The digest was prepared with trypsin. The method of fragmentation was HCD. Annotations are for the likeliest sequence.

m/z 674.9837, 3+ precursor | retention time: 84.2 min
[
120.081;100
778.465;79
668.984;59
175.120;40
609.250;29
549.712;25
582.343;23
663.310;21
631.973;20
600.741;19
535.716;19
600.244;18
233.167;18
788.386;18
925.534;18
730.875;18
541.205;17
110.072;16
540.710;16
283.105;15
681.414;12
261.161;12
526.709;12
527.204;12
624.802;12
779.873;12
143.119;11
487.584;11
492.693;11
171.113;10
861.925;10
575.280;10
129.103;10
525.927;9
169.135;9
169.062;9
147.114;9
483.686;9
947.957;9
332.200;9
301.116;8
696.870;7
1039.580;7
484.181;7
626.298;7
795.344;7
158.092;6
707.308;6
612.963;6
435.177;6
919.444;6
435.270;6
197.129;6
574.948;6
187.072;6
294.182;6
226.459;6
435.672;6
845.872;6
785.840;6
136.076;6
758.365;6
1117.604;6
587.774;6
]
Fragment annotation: nothing assigned
Best candidate: unknown